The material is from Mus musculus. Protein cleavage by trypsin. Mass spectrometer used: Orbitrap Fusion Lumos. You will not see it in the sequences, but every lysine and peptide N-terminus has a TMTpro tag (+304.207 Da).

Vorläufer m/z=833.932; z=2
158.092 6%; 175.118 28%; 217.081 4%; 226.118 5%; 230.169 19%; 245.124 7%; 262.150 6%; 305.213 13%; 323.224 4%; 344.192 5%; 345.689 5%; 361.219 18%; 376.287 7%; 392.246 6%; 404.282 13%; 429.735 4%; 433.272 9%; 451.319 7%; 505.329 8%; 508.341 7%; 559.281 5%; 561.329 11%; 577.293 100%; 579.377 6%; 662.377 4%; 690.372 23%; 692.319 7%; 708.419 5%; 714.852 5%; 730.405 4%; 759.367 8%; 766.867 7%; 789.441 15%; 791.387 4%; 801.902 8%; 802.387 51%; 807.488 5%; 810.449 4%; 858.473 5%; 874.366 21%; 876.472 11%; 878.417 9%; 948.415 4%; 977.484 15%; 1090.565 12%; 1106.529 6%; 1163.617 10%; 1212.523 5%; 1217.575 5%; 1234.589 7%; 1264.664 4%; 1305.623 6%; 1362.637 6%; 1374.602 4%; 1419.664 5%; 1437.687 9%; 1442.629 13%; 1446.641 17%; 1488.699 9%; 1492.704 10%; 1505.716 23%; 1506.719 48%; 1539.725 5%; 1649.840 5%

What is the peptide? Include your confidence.
GAQEVSVDSEVSR, 0.99

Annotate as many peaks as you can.
| m/z | ion |
|---|---|
| 175.118 | y(1) |
| 262.150 | y(2) |
| 361.219 | y(3) |
| 577.293 | y(5) |
| 692.319 | y(6) |
| 791.387 | y(7) |
| 878.417 | y(8) |
| 977.484 | y(9) |
| 1106.529 | y(10) |
| 1234.589 | y(11) |
| 1305.623 | y(12) |
| 433.272 | b(2) |
| 561.329 | b(3) |
| 690.372 | b(4) |
| 789.441 | b(5) |
| 876.472 | b(6) |
| 1090.565 | b(8) |
| 158.092 | y(1)-NH3 |
| 245.124 | y(2)-NH3 |
| 344.192 | y(3)-NH3 |
| 559.281 | y(5)-H2O |
| 662.377 | a(4) |
| 217.081 | internal SE |
| 305.213 | cleaved tag |

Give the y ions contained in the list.
y1, y2, y3, y5, y6, y7, y8, y9, y10, y11 and y12.

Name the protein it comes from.
Biorientation of chromosomes in cell division protein 1-like 1 (Bod1l, E9Q6J5), residues 1222 to 1234.